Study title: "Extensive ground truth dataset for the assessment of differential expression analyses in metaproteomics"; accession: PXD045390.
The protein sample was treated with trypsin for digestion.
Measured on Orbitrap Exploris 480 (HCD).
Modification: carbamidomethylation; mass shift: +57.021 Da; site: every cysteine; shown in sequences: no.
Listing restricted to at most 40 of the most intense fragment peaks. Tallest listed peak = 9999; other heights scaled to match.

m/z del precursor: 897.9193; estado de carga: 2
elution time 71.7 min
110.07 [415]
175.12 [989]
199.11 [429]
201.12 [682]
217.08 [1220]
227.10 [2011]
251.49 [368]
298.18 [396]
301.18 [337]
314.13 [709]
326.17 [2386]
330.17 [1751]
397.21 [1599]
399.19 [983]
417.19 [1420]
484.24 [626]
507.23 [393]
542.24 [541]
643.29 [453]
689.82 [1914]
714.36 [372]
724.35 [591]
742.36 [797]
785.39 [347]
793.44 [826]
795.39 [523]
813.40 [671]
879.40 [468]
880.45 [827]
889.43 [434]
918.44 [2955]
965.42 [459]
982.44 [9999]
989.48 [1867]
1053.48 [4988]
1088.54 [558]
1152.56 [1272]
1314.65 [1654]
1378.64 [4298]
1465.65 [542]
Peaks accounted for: [(175.12, "y1+"), (199.11, "internal PE-CO"), (201.12, "internal LS"), (217.08, "b2+"), (227.10, "internal PE"), (298.18, "internal LSP"), (314.13, "internal SPE"), (326.17, "internal PEV"), (330.17, "b3+"), (397.21, "internal PEVA"), (399.19, "b4-H2O+"), (417.19, "b4+"), (507.23, "y4+"), (643.29, "b6+"), (689.82, "y12++"), (724.35, "b7-H2O+"), (742.36, "b7+"), (795.39, "b8-H2O+"), (813.40, "b8+"), (918.44, "y8-CH4SO+"), (965.42, "y8-NH3+"), (982.44, "y8+"), (989.48, "y9-CH4SO+"), (1053.48, "y9+"), (1088.54, "y10-CH4SO+"), (1152.56, "y10+"), (1314.65, "y12-CH4SO+"), (1378.64, "y12+"), (1465.65, "y13+")]
Top candidate: TDLSPEVAPNTYNAM[Oxidation]R 0.99
Modified residues: oxidation on M15; Formula: C75H119N21O28S; Precursor mass error: -0.8 ppm; Share of listed intensity explained: 90%; Backbone bonds with an ion: 8 of 15; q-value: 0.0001; Precursor neutral mass: 1793.824 Da